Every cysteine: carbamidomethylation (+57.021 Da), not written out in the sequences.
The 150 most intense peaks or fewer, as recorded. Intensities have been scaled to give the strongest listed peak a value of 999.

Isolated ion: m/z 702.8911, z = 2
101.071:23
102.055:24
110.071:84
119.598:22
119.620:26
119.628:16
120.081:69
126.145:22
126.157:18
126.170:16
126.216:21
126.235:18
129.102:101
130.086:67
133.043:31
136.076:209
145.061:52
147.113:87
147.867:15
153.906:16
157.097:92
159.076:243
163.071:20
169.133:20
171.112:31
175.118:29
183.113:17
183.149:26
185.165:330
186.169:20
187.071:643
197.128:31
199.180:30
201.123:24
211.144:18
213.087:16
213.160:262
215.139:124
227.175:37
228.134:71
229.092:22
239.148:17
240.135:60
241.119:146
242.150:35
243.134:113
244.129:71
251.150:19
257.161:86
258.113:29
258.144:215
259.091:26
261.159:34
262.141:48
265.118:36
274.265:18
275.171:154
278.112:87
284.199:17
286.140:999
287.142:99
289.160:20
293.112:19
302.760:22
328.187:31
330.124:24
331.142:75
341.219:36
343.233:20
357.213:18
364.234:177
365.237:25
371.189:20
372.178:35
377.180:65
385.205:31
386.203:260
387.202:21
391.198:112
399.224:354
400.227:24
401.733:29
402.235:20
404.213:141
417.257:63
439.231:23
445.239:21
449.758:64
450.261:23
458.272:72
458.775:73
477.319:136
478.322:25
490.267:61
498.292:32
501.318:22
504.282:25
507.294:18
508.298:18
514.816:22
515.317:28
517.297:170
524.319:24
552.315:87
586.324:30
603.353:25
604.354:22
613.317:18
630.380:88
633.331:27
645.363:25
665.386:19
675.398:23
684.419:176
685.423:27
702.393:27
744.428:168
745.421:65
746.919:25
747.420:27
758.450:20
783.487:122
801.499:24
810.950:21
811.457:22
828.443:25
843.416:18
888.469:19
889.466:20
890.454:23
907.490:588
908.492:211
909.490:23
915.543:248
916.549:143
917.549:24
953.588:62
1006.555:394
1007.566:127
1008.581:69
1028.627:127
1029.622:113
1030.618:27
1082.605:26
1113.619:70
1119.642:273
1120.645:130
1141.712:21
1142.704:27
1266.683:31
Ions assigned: 101.071 is imm Q, 102.055 is imm E, 129.102 is y1-H2O, 130.086 is y1-NH3, 136.076 is imm Y, 147.113 is y1, 159.076 is a2, 171.112 is internal AV, 185.165 is internal VL-CO, 186.169 is internal VL-CO iso1, 187.071 is b2, 199.180 is internal LL-CO, 213.160 is internal VL, 215.139 is internal LE-CO, 227.175 is internal LL, 228.134 is internal NL, 243.134 is internal LE, 257.161 is y2-H2O, 258.144 is a3, 275.171 is y2, 278.112 is internal YN, 284.199 is internal AVL, 286.140 is b3, 287.142 is b3 iso1, 341.219 is internal NLL, 371.189 is internal LEQ, 377.180 is internal VYN, 386.203 is y3-H2O, 391.198 is internal YNL, 399.224 is b4, 400.227 is b4 iso1, 404.213 is y3, 445.239 is y7-H2O++, 490.267 is internal LVYN, 498.292 is b5, 504.282 is internal YNLL, 517.297 is y4, 630.380 is y5, 744.428 is y6, 890.454 is y7-NH3, 907.490 is y7, 908.492 is y7 iso1, 909.490 is y7 iso2, 1006.555 is y8, 1007.566 is y8 iso1, 1119.642 is y9, 1120.645 is y9 iso1
Possible identities:
1. DAVLVYNLLEQK (confidence 0.99)
Monoisotopic mass: 1403.7660 Da
Intensity explained: 63%
Protein match: Small ribosomal subunit protein mS39 (Ptcd3, A1Z9A8)
Precursor neutral mass: 1403.768 Da
Residues whose order the peaks leave open: D1-A2

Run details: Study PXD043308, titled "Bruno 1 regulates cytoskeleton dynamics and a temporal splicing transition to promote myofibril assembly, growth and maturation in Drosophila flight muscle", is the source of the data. The sample derives from Drosophila melanogaster. The digesting enzyme was trypsin. MS2 spectra: HCD, acquired on Q Exactive HF.